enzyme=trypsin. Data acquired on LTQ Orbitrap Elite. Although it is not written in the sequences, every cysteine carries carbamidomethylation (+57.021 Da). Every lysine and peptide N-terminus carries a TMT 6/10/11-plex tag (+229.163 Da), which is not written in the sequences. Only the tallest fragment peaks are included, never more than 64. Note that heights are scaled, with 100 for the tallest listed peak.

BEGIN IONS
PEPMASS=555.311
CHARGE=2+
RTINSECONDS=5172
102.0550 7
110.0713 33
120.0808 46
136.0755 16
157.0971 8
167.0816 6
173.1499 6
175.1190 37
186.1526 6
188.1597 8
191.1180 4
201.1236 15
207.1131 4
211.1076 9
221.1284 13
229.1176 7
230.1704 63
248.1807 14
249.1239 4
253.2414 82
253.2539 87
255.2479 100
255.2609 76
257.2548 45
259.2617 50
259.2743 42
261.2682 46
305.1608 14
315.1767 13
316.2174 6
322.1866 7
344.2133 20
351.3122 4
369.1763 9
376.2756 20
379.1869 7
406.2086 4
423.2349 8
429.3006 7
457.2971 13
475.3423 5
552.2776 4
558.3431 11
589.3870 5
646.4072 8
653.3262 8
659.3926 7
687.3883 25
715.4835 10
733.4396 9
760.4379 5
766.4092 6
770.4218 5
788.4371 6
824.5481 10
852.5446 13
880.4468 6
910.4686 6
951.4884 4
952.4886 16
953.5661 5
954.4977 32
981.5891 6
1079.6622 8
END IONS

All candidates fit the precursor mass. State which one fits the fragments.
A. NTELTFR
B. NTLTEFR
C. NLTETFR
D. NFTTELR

Result: C, NLTETFR. Ion matches (b and y): 7 for A, 8 for B, 11 for C and 3 for D.

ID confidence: confident, 99%
Identified fragments: 102.06 imm E | 120.08 imm F | 175.12 y1 | 230.17 intact tag | 305.16 y2-17 | 316.22 a1 | 322.19 y2 | 344.21 b1 | 406.21 y3-17 | 423.23 y3 | 429.30 a2 | 457.30 b2 | 552.28 y4 | 558.34 b3 | 653.33 y5 | 659.39 a4 | 687.39 b4 | 760.44 a5 | 766.41 y6 | 770.42 b5-18 | 788.44 b5